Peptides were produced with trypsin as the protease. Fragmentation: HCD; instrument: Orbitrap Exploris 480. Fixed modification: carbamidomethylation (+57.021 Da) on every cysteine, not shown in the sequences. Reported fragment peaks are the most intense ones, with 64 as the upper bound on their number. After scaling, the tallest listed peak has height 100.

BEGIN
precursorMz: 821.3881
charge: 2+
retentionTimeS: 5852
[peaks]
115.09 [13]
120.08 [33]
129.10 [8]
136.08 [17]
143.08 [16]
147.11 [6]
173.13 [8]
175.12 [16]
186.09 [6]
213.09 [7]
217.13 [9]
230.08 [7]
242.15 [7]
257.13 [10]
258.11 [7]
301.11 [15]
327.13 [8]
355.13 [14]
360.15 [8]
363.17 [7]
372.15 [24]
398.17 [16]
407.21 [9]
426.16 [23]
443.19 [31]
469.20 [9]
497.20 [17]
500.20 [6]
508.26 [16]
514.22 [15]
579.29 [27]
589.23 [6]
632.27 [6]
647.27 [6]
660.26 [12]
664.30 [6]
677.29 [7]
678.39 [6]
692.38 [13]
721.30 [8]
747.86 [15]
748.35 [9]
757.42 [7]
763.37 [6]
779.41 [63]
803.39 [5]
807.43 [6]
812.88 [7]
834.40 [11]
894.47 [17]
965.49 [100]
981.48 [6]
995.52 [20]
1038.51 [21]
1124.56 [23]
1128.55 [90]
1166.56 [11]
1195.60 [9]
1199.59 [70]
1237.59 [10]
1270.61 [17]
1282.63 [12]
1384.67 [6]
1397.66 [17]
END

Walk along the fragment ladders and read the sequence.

Converting the precursor at m/z 821.3881 (2+) to neutral mass gives 1640.762 Da.

y series, C-terminal end first, starting from the mass of water plus a proton (19.018):
y1 175.12: +156.10 = R
y3 407.21: +232.09 = a gap that may be M + T (this step gives no order)
y4 508.26: +101.05 = T
y5 579.29: +71.03 = A
y6 692.38: +113.09 = L/I
y7 779.41: +87.03 = S
y8 965.49: +186.08 = W
y9 1128.55: +163.06 = Y
y10 1199.59: +71.04 = A
y12 1384.67: +185.08 = a gap that may be A + N, or G + Q (this step gives no order)
What remains between the final y ion and the whole peptide (MH+)? 257.10 = a gap that may be A + W, or C(+57.02) + P, or E + Q (this step gives no order)

b series, reading in from the N-terminus, initial value a proton (1.007):
b2 143.08: +142.07 = possibly A + A
b3 258.11: +115.03 = D
b4 372.15: +114.04 = N
b5 443.19: +71.04 = A
b6 514.22: +71.03 = A
b7 677.29: +163.07 = Y

Putting the steps together: [142.07 Da]DNAAYWSLAT[232.09 Da]R. This is not a full sequence. Any L could be I.

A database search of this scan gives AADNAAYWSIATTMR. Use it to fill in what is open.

The gap of 142.07 is AA, calculated 142.074.
The gap of 232.09 is TM, calculated 232.088.
The peptide's calculated mass is 1640.762 Da.

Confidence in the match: almost certain, 99%
Peaks accounted for: 965.49 [y_8+]; 1128.55 [y_9+]; 1199.59 [y_10+]; 779.41 [y_7+]; 443.19 [b_5+]; 579.29 [y_5+]; 372.15 [b_4+]; 426.16 [b_5-NH3+]; 136.08 [Imm-Y]; 497.20 [b_6-NH3+]; 143.08 [b_2+]; 508.26 [y_4+]; 175.12 [y_1+]; 301.11 [internal ADN]; 514.22 [b_6+]; 355.13 [b_4-NH3+]; 692.38 [y_6+]; 115.09 [a_2+]; 660.26 [b_7-NH3+]; 257.13 [internal NAA]; 407.21 [y_3+]; 812.88 [parent-NH3++]; 230.08 [internal DN]; 258.11 [b_3+]; 677.29 [b_7+]; 186.09 [internal NA]; 1384.67 [y_12+]
Another precursor seems to contribute: FPDSAETSEALATFR, charge 2, m/z 821.39; its peaks: 647.27 [b_6+]; 678.39 [y_6+]; 807.43 [y_7+]; 894.47 [y_8+]; 995.52 [y_9+]; 1124.56 [y_10+]; 1195.60 [y_11+]; 1282.63 [y_12+]